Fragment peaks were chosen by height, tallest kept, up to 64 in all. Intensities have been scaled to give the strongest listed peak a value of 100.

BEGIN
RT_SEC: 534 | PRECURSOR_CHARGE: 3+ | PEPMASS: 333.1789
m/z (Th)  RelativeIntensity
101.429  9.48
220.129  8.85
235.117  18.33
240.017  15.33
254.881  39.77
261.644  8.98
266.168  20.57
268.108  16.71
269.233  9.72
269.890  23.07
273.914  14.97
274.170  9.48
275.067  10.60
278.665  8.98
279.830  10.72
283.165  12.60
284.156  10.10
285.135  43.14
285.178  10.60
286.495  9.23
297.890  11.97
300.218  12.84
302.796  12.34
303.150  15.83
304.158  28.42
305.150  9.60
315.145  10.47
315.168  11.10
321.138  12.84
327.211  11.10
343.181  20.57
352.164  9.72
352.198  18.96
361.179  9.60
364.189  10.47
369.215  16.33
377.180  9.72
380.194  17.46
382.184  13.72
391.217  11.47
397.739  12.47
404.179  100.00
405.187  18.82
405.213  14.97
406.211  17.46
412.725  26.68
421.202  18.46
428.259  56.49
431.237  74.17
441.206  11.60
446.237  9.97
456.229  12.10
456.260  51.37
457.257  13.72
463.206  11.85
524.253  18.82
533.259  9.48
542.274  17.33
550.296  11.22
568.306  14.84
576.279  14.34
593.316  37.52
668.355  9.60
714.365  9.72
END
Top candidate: [+57.0215]-RLEHTER [very weak, 25%]
Fragment matches: 304.158 -> y2, 405.213 -> y3, 542.274 -> y4, 327.211 -> b2, 456.260 -> b3, 593.316 -> b4, 524.253 -> y4-H2O, 576.279 -> b4-NH3, 428.259 -> a3, 380.194 -> int(LEH)

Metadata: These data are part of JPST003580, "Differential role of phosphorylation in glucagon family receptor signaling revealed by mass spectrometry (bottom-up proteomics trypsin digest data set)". The sample was sourced from Homo sapiens. Sample conditions: strain: FreeStyle 293-F; material: cells; treatment: biotinylated GCGR agonist; dose: 1 µM; time: 10 min. Protein digestion was performed with trypsin.